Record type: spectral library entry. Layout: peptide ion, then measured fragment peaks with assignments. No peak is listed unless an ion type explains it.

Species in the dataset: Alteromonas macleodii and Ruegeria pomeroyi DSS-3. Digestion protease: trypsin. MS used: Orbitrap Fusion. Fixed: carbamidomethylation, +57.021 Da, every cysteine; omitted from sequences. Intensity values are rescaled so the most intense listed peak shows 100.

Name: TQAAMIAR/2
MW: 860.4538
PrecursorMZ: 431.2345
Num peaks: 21
158.09 5 y1-NH3
175.12 30 y1
202.12 3 a2
203.09 3 internal AM
212.10 6 b2-H2O
229.13 7 y2-NH3
230.11 35 b2
246.16 12 y2
274.12 10 internal AAM
281.16 3 y5++
284.12 2 b3-NH3
301.15 8 b3
342.21 4 y3-NH3
359.24 10 y3
387.21 4 internal AAMI
490.28 15 y4
561.32 32 y5
615.33 3 y6-NH3
632.35 100 y6
743.39 13 y7-NH3
760.41 3 y7
Match probability: 99%

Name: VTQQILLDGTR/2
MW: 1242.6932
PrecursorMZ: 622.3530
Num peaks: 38
158.09 4 y1-NH3
173.13 20 a2
175.12 15 y1
183.11 15 b2-H2O
199.18 4 internal IL-CO
201.12 13 b2
212.10 8 internal TQ-H2O
214.15 4 internal QI-CO
227.18 4 internal IL
230.11 19 internal TQ
242.15 5 internal QI
257.12 22 internal QQ
276.17 3 y2
311.17 20 b3-H2O
316.16 3 y3-NH3
329.18 6 b3
333.19 97 y3
340.16 3 internal TQQ-H2O
355.23 3 internal QIL
358.17 15 internal TQQ
431.19 5 y4-NH3
448.21 37 y4
449.26 3 y8-H2O++
457.24 14 b4
471.26 5 internal TQQI
513.29 33 y9-H2O++
544.27 3 y5-NH3
561.30 54 y5
570.32 4 b5
674.38 100 y6
787.47 66 y7
897.52 6 y8-H2O
898.50 15 y8-NH3
915.52 57 y8
1025.57 3 y9-H2O
1026.56 14 y9-NH3
1043.58 25 y9
1144.63 7 y10
Match probability: 99%

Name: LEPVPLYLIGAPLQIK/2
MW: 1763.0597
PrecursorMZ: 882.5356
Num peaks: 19
215.14 45 a2
242.15 10 internal IGA
243.13 84 b2
294.18 8 internal PVP
326.17 7 internal EPV
339.20 38 internal PLQ
340.19 45 b3
374.21 48 internal PLY
452.29 20 internal PLQI
487.29 41 internal PLYL
598.39 83 y5
600.38 27 internal PLYLI
669.43 11 y6
726.45 81 y7
839.53 32 y8
952.62 34 y9
1115.68 32 y10
1325.82 100 y12
1326.82 100 y12 13C
Match probability: 99%

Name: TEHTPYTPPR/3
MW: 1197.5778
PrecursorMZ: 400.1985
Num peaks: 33
158.09 5 y1-NH3
171.11 3 internal TP-CO
175.12 50 y1
185.12 16 y3++
199.11 3 internal TP
203.10 11 a2
221.10 5 internal HT-H2O
231.10 4 b2
235.64 6 y4++
239.11 20 internal HT
249.10 4 internal EH-H2O
255.14 10 y2-NH3
267.11 7 internal EH
272.17 38 y2
283.63 3 b5++
350.14 9 b3-H2O
351.21 10 y3-H2O
352.20 8 y3-NH3
362.17 3 internal TPY
368.16 17 b3
369.22 100 y3
441.21 4 a4
451.19 7 b4-H2O
452.26 3 y4-H2O
469.20 25 b4
470.27 38 y4
548.25 5 b5-H2O
566.26 3 b5
615.32 5 y5-H2O
633.34 5 y5
711.30 7 b6-H2O
729.32 7 b6
730.38 3 y6
Match probability: 99%